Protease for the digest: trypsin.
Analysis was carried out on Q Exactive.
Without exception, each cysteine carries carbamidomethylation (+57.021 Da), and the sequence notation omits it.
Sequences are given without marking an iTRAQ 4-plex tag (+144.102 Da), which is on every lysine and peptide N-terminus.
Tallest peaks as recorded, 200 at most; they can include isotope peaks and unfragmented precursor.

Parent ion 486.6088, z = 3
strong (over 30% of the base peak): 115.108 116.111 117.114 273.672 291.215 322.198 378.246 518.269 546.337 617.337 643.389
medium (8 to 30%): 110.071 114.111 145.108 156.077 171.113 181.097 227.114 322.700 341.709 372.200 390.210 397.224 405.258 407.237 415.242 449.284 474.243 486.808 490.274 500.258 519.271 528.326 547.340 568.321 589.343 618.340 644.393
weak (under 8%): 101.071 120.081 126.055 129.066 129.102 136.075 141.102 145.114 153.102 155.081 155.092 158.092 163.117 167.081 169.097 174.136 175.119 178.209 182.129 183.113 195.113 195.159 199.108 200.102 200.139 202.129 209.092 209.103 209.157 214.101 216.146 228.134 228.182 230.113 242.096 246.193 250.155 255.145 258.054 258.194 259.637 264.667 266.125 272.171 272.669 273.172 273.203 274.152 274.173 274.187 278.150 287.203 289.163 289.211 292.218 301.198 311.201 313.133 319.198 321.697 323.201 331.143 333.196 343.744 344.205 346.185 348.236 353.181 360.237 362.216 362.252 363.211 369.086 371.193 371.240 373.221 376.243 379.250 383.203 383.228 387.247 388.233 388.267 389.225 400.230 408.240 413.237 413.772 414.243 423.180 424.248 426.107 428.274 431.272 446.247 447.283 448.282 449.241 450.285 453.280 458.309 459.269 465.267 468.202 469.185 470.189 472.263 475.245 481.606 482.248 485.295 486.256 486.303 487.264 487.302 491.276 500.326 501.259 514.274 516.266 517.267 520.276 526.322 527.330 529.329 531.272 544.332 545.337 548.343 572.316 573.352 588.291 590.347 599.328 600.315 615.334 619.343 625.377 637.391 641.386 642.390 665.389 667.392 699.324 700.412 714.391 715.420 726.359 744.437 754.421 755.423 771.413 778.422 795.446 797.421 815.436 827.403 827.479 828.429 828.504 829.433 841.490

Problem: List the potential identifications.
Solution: {"GSTQVPTPPASK": "firm, 99%"}

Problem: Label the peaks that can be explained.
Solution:
imm Q 101.07
reporter 114.11
reporter 115.11
reporter 116.11
reporter 117.11
PA-CO internal 141.10
whole tag 145.11
PA internal 169.10
PT-CO internal 171.11
a1 174.14
PT-H2O internal 181.10
PP internal 195.11
PT internal 199.11
QV-CO internal 200.14
b1 202.13
QV internal 228.13
TQ internal 230.11
y4-H2O++ 264.67
y1-H2O 273.20
y4++ 273.67
y4++ isotope 274.17
y1-NH3 274.19
b2 289.16
y1 291.22
y1 isotope 292.22
y5++ 322.20
y5++ isotope 322.70
y5++ 2nd isotope 323.20
PPAS internal 353.18
y2-H2O 360.24
a3 362.22
b3-H2O 372.20
y2 378.25
y2 isotope 379.25
b3 390.21
y3-H2O 431.27
y3 449.28
y3 isotope 450.29
a4 490.27
a4 isotope 491.28
b4-H2O 500.26
b4-H2O isotope 501.26
b4 518.27
b4 isotope 519.27
b4 2nd isotope 520.28
y4-H2O 528.33
y4-H2O isotope 529.33
y4 546.34
y4 isotope 547.34
y4 2nd isotope 548.34
a5 589.34
a5 isotope 590.35
b5-H2O 599.33
b5-NH3 600.32
b5 617.34
b5 isotope 618.34
b5 2nd isotope 619.34
y5-H2O 625.38
y5 643.39
y5 isotope 644.39
b6 714.39
y6 744.44
b7-H2O 797.42
b7 815.44
y7 841.49

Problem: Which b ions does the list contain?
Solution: b1, b2, b3, b4, b5, b6 and b7.

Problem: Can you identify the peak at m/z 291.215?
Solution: The peak at m/z 291.215 belongs to y1, i.e. the last residue (K), charge 1+.

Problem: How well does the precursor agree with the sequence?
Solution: Taking 486.6116 as the calculated m/z, the error equals -5.7 ppm.

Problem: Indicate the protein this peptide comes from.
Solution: Alpha-N-acetylgalactosaminide alpha-2,6-sialyltransferase 2 (St6galnac2, C0J8I2), residues 86 to 97.